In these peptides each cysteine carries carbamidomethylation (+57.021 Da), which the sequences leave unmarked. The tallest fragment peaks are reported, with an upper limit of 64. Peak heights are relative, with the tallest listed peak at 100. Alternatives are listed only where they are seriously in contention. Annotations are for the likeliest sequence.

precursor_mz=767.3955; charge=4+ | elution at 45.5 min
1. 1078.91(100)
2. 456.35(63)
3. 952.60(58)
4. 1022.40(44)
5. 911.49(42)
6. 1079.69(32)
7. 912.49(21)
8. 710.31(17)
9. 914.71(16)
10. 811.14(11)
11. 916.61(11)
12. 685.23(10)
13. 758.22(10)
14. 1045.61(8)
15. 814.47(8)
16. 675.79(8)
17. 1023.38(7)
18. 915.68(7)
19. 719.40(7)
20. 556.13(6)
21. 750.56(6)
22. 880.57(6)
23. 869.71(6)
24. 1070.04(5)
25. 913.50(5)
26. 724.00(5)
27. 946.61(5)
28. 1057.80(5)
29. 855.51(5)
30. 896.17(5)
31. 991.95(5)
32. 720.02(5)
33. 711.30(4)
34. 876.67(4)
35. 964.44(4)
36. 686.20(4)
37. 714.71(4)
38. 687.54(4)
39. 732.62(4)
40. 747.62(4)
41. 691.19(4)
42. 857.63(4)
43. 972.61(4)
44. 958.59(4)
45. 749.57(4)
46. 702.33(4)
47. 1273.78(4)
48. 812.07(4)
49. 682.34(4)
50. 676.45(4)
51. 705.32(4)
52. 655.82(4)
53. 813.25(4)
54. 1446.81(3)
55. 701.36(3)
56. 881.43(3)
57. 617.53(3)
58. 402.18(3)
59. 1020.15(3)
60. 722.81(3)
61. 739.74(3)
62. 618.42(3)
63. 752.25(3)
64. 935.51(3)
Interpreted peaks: 556.13: y4 | 685.23: y5 | 814.47: y6 | 911.49: y7 | 456.35: y7^2 | 811.14: y14^2 | 896.17: y16^2 | 914.71: y25^3 | 952.60: y26^3 | 724.00: b14^2 | 1022.40: b20^2 | 1078.91: b21^2 | 686.20: y5+i | 912.49: y7+i
Sequence: LVLTADEEGKGYGLPVKQSGIPEEFSFR, 0.99
Modifications: none
Monoisotopic mass: 3065.5710 Da
Cleavages seen: 9 of 27
Protein's organism: Bacillus subtilis

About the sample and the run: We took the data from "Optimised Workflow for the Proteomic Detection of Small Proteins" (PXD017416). The origin of the sample is Bacillus subtilis subsp. subtilis str. 168. Recorded for this sample: strain: 168 trp+; material: cells (intracellular proteins); extract: Arg-C digest; method: LTQ Orbitrap Elite, CID. The fragmentation method was CID. MS2 resolution: low (0.5 m/z tolerance).